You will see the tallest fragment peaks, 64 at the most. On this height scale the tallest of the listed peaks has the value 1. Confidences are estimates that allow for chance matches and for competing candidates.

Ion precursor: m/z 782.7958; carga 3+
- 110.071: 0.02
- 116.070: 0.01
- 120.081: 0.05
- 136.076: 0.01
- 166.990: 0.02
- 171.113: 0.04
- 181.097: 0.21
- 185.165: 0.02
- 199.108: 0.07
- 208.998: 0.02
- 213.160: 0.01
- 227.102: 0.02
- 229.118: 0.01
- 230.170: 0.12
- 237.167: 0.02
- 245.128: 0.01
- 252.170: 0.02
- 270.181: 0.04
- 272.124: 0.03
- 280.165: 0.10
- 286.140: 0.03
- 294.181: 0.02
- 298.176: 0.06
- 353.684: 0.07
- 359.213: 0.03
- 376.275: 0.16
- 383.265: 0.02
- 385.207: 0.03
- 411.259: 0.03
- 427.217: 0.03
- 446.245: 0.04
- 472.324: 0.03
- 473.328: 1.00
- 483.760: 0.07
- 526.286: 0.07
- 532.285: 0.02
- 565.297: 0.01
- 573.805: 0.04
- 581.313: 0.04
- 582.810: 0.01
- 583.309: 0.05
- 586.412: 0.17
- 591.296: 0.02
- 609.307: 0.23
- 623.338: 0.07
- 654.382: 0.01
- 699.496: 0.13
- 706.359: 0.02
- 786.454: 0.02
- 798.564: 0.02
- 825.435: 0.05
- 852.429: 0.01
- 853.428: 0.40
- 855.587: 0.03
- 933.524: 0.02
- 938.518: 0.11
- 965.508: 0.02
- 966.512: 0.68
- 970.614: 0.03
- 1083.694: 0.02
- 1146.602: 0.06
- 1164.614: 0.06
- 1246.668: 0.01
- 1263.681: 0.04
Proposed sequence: [+229.1629]-ESYPFLPTVIDGVLLPK[+229.1629] - almost certain
Calculated monoisotopic mass: 2345.3652 Da; Mass error: +0.2 ppm; Share of listed intensity explained: 89%; Bond coverage: 15 of 16; From protein: Liver carboxylesterase 1 (Ces1, Q8VCC2); Order not fixed by the main ion series: P7-T8
Matched peaks:
- 110.071: 0.02 none
- 116.070: 0.01 none
- 120.081: 0.05 immonium F
- 136.076: 0.01 immonium Y
- 166.990: 0.02 none
- 171.113: 0.04 int(PT-CO)
- 181.097: 0.21 int(PT-H2O)
- 185.165: 0.02 int(VI-CO)
- 199.108: 0.07 int(PT)
- 208.998: 0.02 none
- 213.160: 0.01 int(VI)
- 227.102: 0.02 none
- 229.118: 0.01 int(ID)
- 230.170: 0.12 tag ion
- 237.167: 0.02 y2++
- 245.128: 0.01 int(PF)
- 252.170: 0.02 none
- 270.181: 0.04 int(GVL)
- 272.124: 0.03 int(DGV)
- 280.165: 0.10 int(PTV-H2O)
- 286.140: 0.03 int(IDG)
- 294.181: 0.02 none
- 298.176: 0.06 int(PTV)
- 353.684: 0.07 none
- 359.213: 0.03 b1
- 376.275: 0.16 y1
- 383.265: 0.02 int(GVLL)
- 385.207: 0.03 int(VIDG)
- 411.259: 0.03 int(LPTV)
- 427.217: 0.03 none
- 446.245: 0.04 b2
- 472.324: 0.03 none
- 473.328: 1.00 y2
- 483.760: 0.07 none
- 526.286: 0.07 int(PTVID)
- 532.285: 0.02 none
- 565.297: 0.01 none
- 573.805: 0.04 none
- 581.313: 0.04 a3
- 582.810: 0.01 none
- 583.309: 0.05 int(PTVIDG)
- 586.412: 0.17 y3
- 591.296: 0.02 b3-H2O
- 609.307: 0.23 b3
- 623.338: 0.07 none
- 654.382: 0.01 none
- 699.496: 0.13 y4
- 706.359: 0.02 b4
- 786.454: 0.02 none
- 798.564: 0.02 y5
- 825.435: 0.05 a5
- 852.429: 0.01 none
- 853.428: 0.40 b5
- 855.587: 0.03 y6
- 933.524: 0.02 none
- 938.518: 0.11 a6
- 965.508: 0.02 none
- 966.512: 0.68 b6
- 970.614: 0.03 y7
- 1083.694: 0.02 y8
- 1146.602: 0.06 b8-H2O
- 1164.614: 0.06 b8
- 1246.668: 0.01 none
- 1263.681: 0.04 b9

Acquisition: Derived from Mus musculus. Recorded for this sample: strain: C57BL/6N; sex: male and female mixed in TMT set. Digestion of the proteins employed trypsin. Tandem mass spectra were obtained on Orbitrap Exploris 240 by means of HCD fragmentation.